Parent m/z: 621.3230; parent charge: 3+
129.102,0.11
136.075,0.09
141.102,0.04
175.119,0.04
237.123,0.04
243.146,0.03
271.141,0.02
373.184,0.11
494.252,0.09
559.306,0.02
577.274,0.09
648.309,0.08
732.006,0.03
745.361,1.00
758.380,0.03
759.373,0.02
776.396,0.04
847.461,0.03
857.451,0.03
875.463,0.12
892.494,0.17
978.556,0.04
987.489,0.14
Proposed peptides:
#1 KFLEGNSVK(+114.04)PASWER | 0.90
Modifications: a diglycine remnant of ubiquitin on K9; Formula: C83H128N24O25; Theoretical neutral mass: 1860.9482 Da; Protein's organism: Mus musculus; Precursor neutral mass: 1860.947 Da; Order taken from the database: K1-S7, S12-E14
Peaks accounted for: y1 = 175.119, y4 = 577.274, y5 = 648.309, y6 = 745.361, y6++ = 373.184, y7 = 987.489, y7++ = 494.252, b7 = 776.396, b8 = 875.463, b9++ = 559.306, b7-H2O = 758.380, b7-NH3 = 759.373, b8-H2O = 857.451, a8 = 847.461

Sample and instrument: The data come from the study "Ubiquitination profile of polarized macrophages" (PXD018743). Species sampled: Mus musculus. Conditions of this sample: material: macrophages; treatment: vehicle (PBS); extract: K-ε-GG ubiquitin remnant peptide enrichment. For digestion, trypsin was used. Acquisition: HCD on Q Exactive.